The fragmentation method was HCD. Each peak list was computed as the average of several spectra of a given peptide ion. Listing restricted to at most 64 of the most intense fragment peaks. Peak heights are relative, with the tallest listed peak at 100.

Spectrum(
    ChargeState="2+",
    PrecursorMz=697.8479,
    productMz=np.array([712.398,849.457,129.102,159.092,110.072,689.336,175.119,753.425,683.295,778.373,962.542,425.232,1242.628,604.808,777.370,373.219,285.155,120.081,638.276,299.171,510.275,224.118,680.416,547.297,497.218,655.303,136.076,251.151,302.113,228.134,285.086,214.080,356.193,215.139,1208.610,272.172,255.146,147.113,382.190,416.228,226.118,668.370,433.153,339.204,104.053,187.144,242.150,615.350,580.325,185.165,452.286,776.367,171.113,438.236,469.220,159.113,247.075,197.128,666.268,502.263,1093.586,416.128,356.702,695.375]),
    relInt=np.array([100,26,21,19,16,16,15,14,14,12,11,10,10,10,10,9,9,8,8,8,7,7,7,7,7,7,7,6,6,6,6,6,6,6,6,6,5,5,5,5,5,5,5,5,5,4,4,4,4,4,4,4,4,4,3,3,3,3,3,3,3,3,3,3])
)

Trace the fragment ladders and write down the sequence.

Converting the precursor at m/z 697.8479 (2+) to neutral mass gives 1393.681 Da.

y ladder as read from the C-terminus, with water plus a proton (19.018) as the base:
y1 175.119: +156.101 = R
y2 272.172: +97.053 = P
y3 373.219: +101.047 = T
y4 502.263: +129.044 = E
y5 615.350: +113.087 = L/I
y6 712.398: +97.048 = P
y7 849.457: +137.059 = H
y8 962.542: +113.085 = L/I
y9 1093.586: +131.044 = M
y10 1208.610: +115.024 = a mass that would fit D
The last y ion falls 186.08 short of MH+, which corresponds to W

b ions, from the N-terminus, starting at a proton (1.007):
b2 302.113: +301.106 = tentatively D + W, order unknown
b3 433.153: +131.040 = M
b5 683.295: +250.142 = tentatively H + L/I, order unknown

That gives W[115.024]MLHPLETPR; these steps do not settle the rest. L stands for leucine or isoleucine, which have the same mass.

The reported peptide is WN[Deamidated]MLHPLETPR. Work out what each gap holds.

115.024 = N[Deamidated] (calculated 115.027)
Whole peptide: calculated 1393.681 Da, measured 1393.681.

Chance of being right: 99%
Fragment assignments:
  175.119 y1
  272.172 y2
  373.219 y3
  502.263 y4
  615.350 y5
  712.398 y6
  356.702 y6²⁺
  849.457 y7
  425.232 y7²⁺
  962.542 y8
  1093.586 y9
  547.297 y9²⁺
  1208.610 y10
  604.808 y10²⁺
  302.113 b2
  433.153 b3
  683.295 b5
  255.146 y2-NH3
  356.193 y3-NH3
  299.171 y5-H2O²⁺
  695.375 y6-NH3
  416.228 y7-H2O²⁺
  285.086 b2-NH3
  416.128 b3-NH3
  666.268 b5-NH3
  655.303 a5
  689.336 parent-NH3²⁺
  247.075 internal N[Deamidated]M
  251.151 internal LH
  382.190 internal MLH
  497.218 internal N[Deamidated]MLH
  104.053 immonium M
  110.072 immonium H
  159.092 immonium W